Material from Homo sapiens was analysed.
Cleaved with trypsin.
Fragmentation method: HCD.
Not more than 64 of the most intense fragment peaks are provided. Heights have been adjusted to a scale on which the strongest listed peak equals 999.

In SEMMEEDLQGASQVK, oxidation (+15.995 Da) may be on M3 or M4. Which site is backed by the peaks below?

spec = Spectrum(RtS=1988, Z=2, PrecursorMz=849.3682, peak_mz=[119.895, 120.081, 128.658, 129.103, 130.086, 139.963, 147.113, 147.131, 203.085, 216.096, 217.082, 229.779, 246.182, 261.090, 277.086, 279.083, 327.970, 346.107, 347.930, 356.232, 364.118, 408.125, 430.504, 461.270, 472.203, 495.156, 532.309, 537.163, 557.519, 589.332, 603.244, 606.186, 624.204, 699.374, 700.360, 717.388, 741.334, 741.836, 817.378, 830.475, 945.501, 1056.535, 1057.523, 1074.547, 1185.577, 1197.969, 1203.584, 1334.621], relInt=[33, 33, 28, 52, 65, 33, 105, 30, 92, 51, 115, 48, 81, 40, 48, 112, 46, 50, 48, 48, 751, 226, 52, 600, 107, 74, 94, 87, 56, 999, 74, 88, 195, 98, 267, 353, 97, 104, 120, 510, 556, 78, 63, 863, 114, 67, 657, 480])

A modification at M3 accounts for b3 at 364.118 and y12 at 1334.621, whereas one at M4 does not. It is on M3, making the peptide SEM(ox)MEEDLQGASQVK.

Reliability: very strong
Peak annotations:
m/z 129.103: y1-H2O
m/z 130.086: y1-NH3
m/z 147.113: y1
m/z 216.096: internal-SQ
m/z 217.082: b2
m/z 246.182: y2
m/z 261.090: internal-ME
m/z 277.086: internal-EM(ox)
m/z 279.083: internal-M(ox)M
m/z 346.107: b3-H2O
m/z 356.232: y3-H2O
m/z 364.118: b3
m/z 408.125: internal-EM(ox)M
m/z 461.270: y4
m/z 495.156: b4
m/z 532.309: y5
m/z 589.332: y6
m/z 606.186: b5-H2O
m/z 624.204: b5
m/z 699.374: y7-H2O
m/z 700.360: y7-NH3
m/z 717.388: y7
m/z 741.334: y13++
m/z 741.836: y13++ M+1
m/z 817.378: prec-CH4SO++
m/z 830.475: y8
m/z 945.501: y9
m/z 1056.535: y10-H2O
m/z 1057.523: y10-NH3
m/z 1074.547: y10
m/z 1185.577: y11-H2O
m/z 1203.584: y11
m/z 1334.621: y12